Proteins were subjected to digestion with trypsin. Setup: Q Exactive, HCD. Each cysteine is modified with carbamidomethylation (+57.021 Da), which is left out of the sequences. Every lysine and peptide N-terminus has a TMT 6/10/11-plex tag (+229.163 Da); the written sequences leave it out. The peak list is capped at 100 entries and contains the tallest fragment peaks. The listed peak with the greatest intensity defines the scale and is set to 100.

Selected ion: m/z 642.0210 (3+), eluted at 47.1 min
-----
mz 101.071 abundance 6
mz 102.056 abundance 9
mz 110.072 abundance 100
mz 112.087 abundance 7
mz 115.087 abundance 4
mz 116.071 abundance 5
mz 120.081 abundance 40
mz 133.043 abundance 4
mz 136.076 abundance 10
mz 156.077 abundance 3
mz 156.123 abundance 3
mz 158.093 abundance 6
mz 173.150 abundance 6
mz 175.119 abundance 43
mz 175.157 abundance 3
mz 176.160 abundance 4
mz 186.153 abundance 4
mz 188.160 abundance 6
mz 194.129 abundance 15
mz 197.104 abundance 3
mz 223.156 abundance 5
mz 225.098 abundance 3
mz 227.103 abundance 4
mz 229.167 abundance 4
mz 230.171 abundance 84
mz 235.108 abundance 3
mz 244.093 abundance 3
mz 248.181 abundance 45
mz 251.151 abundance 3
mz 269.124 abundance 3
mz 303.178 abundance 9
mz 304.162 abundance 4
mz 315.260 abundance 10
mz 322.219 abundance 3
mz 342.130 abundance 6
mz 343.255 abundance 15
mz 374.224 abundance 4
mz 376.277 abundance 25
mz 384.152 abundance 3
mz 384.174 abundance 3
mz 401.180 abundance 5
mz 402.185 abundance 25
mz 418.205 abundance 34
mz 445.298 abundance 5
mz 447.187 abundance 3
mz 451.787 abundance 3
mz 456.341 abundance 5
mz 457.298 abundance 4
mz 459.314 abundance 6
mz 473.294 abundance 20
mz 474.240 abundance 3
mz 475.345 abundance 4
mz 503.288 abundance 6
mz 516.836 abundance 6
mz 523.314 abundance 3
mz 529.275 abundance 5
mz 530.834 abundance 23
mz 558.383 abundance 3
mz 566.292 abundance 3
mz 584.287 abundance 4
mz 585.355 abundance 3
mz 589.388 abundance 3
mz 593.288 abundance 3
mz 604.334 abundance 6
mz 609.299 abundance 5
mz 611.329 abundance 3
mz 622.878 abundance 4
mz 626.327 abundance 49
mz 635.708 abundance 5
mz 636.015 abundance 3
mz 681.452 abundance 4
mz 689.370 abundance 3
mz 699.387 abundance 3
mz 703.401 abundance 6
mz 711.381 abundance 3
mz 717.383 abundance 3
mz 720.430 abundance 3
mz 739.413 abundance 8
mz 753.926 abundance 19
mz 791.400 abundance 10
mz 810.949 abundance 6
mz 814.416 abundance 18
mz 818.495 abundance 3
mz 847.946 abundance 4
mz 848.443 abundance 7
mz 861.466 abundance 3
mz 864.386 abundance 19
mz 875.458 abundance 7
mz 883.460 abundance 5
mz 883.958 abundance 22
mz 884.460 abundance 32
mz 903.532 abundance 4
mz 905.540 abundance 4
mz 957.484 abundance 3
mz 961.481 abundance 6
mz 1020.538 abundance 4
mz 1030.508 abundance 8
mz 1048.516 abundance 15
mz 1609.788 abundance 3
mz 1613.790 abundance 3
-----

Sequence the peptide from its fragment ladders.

Taking the precursor at m/z 642.0210 with its charge of 3+, we get a neutral mass of 1923.041 Da.

The y series goes from the C-terminus, and its starting value is water plus a proton (19.018):
y1 175.119: +156.101 = R
y2 304.162: +129.043 = E
y3 418.205: +114.043 = N
y 864.386: +446.181 = a stretch that the mass alone does not identify
Difference between MH+ and the last y ion: 1059.66 = a stretch that the mass alone does not identify

b ions, from the N-terminus, starting at a proton (1.007):
b1 343.255: +342.248 = L/I with the terminal +229.16
b2 503.288: +160.033 = C(+57.02)
b3 604.334: +101.046 = T
b4 703.401: +99.067 = V

Given the precursor mass, the b ion at 703.401 and the y ion at 864.386 break bonds that are 357.27 apart: K(+229.16)

The steps fix LCTVK{446.181}NER, where a mass stands for residues that they leave open. I and L are not distinguished.

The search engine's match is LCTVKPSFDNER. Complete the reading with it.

- PSFD: calculated 446.180, observed 446.181
Whole peptide: calculated 1923.029 Da, measured 1923.041.

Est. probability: 0.99
Annotated peaks:
imm. E 102.056
imm. R-NH3 112.087
imm. F 120.081
imm. C(cam) 133.043
y1-NH3 158.093
y1 175.119
cleaved tag 230.171
y2 304.162
a1 315.260
b1 343.255
y6^2 384.174
y3-NH3 401.180
y3 418.205
internal-PSFD 447.187
b2 503.288
b5^2 530.834
internal-TVK 558.383
b3 604.334
y8^2 611.329
b7^2 622.878
precursor-H2O^3 636.015
b4 703.401
y10^2 711.381
b9^2 753.926
y11^2 791.400
b10^2 810.949
y7 864.386